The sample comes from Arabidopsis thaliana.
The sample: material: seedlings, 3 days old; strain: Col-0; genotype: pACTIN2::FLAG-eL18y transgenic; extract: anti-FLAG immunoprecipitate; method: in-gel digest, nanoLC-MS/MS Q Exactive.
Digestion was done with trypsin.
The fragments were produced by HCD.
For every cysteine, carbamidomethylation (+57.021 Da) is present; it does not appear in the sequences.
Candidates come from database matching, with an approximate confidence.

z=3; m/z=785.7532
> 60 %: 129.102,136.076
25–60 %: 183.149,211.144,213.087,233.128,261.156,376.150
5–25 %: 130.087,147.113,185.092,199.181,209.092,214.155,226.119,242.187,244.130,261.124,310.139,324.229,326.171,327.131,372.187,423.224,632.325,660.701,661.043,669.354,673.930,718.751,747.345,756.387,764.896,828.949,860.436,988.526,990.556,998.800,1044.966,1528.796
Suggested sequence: YPDPLIKPNDTIKLDLEENK
Chance of being right: 0.99
Also possible: none close
Modified residues: none; Elemental formula: C106H171N25O35; Bond coverage: 10 of 19; Precursor neutral mass: 2354.238 Da
Fragment assignments:
mz,ion
129.10,y1-H2O
136.08,Imm-Y
213.09,int. PD
211.14,int. PL
183.15,int. PL-CO
233.13,a2
376.15,b3
261.16,y2
326.17,int. DPL
324.23,int. PLI
130.09,y1-NH3
147.11,y1
747.35,y6
632.33,y5
764.90,y13^2
860.44,y7
988.53,y8
990.56,y17^2
185.09,int. PD-CO
327.13,int. PND
244.13,y2-NH3
828.95,y14^2
1528.80,y13
242.19,int. IK
423.22,int. PDPL
261.12,b2
372.19,y3-H2O
669.35,int. PNDTIK
756.39,y13-NH3^2
660.70,y17^3
310.14,int. PDP